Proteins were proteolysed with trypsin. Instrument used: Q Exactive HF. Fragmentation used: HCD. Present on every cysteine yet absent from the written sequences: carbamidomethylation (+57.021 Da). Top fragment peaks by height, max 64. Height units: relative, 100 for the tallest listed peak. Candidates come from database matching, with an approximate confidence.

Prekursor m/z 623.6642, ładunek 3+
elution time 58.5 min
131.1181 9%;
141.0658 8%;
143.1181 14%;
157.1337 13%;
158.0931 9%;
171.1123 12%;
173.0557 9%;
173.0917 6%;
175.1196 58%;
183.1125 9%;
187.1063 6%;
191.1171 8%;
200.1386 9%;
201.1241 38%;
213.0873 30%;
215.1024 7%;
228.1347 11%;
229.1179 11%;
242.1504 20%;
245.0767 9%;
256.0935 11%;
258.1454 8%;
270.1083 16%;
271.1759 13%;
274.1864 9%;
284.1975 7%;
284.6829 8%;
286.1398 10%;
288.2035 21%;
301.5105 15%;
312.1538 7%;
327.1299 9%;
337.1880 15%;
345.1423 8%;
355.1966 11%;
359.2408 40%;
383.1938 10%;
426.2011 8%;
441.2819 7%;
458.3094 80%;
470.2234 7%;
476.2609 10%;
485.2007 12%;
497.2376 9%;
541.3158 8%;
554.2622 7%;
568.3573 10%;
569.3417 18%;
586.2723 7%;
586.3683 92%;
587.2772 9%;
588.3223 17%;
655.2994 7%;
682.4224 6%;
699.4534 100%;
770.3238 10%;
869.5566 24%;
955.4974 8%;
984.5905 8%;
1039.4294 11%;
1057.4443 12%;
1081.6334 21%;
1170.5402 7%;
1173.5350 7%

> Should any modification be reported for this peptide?
The answer is no.

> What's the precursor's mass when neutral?
Taking the proton mass 1.00728 off the m/z and then multiplying by 3 gives 1867.971 Da.

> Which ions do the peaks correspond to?
175.12,y1
288.20,y2
359.24,y3
458.31,y4
586.37,y5
699.45,y6
869.56,y8
984.59,y9
1081.63,y10
173.06,b2
286.14,b3
1057.44,b12
1170.54,b13
158.09,y1-NH3
271.18,y2-NH3
441.28,y4-NH3
569.34,y5-NH3
682.42,y6-NH3
426.20,b5-H2O
497.24,b6-H2O
554.26,b7-H2O
655.30,b8-H2O
770.32,b9-H2O
1039.43,b12-H2O
258.15,a3
143.12,int. GL-CO
171.11,int. GL
173.09,int. TA
200.14,int. QV-CO
213.09,int. DP
228.13,int. QV
242.15,int. LQ
270.11,int. PDG
284.20,int. GIL
345.14,int. AGTD
383.19,int. PDGI

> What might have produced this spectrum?
* DGLGTAGTDPDGILQVAIR (99%)